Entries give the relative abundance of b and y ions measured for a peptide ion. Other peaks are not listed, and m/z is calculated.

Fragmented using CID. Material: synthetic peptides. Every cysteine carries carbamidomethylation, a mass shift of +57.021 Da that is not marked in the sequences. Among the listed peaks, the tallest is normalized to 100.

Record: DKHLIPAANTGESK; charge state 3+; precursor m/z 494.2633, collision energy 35
437.717 | 100 (y9++)
607.356 | 40 (b5)
874.427 | 9 (y9)
304.182 | 6 (b5++)
423.745 | 4 (b8++)
624.323 | 4 (b12++)
635.299 | 4 (y6)
706.337 | 4 (y7)
234.145 | 3 (y2)
388.227 | 3 (b7++)
420.209 | 3 (y4)
521.257 | 2 (y5)
619.330 | 2 (y12++)
777.374 | 2 (y8)
381.188 | 1 (b3)
480.767 | 1 (b9++)
531.291 | 1 (b10++)

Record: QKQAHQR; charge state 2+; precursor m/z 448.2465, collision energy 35
767.427 | 100 (y6)
440.236 | 74 (y3)
639.332 | 37 (y5)
257.161 | 12 (b2)
511.274 | 10 (y4)
384.217 | 5 (y6++)
385.219 | 4 (b3)

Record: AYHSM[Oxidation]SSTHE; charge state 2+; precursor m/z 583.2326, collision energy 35
466.182 | 100 (y8++)
794.299 | 33 (y7)
509.706 | 28 (b9++)
372.167 | 14 (b3)
354.137 | 13 (y6++)
560.231 | 12 (y5)
547.714 | 10 (y9++)
931.357 | 8 (y8)
473.199 | 7 (y4)
285.119 | 6 (y2)
707.266 | 5 (y6)
881.346 | 5 (b8)
606.234 | 4 (b5)
386.167 | 3 (y3)
459.199 | 3 (b4)
780.298 | 3 (b7)
693.266 | 2 (b6)
1018.405 | 2 (b9)
235.108 | 1 (b2)

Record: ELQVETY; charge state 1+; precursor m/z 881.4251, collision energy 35
700.351 | 100 (b6)
599.304 | 63 (b5)
470.261 | 26 (b4)
371.193 | 18 (b3)
639.298 | 12 (y5)
511.240 | 5 (y4)
283.129 | 2 (y2)
412.171 | 2 (y3)

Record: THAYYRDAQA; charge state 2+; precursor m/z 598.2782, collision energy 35
957.442 | 100 (y8)
553.754 | 63 (b9++)
239.114 | 52 (b2)
886.405 | 36 (y7)
547.754 | 28 (y9++)
310.151 | 26 (b3)
723.342 | 18 (y6)
560.279 | 11 (y5)
473.214 | 10 (b4)
978.443 | 8 (b8)
636.278 | 4 (b5)
907.406 | 4 (b7)
454.206 | 3 (b7++)
489.725 | 3 (b8++)
792.379 | 3 (b6)
218.114 | 1 (y2)
289.151 | 1 (y3)
404.178 | 1 (y4)

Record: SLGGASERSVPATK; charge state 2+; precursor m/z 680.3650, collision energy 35
944.480 | 100 (b10)
416.250 | 54 (y4)
580.307 | 24 (y12++)
1112.569 | 21 (b12)
1213.617 | 14 (b13)
758.379 | 11 (b8)
248.160 | 10 (y2)
1159.607 | 10 (y12)
974.527 | 9 (y9)
845.411 | 5 (b9)
551.796 | 4 (y11++)
602.278 | 3 (b7)
636.849 | 3 (y13++)
319.198 | 2 (y3)
515.319 | 2 (y5)
607.312 | 2 (b13++)
887.495 | 2 (y8)
1102.585 | 2 (y11)
386.203 | 1 (b5)
487.767 | 1 (y9++)
521.270 | 1 (b11++)
1041.532 | 1 (b11)
1045.564 | 1 (y10)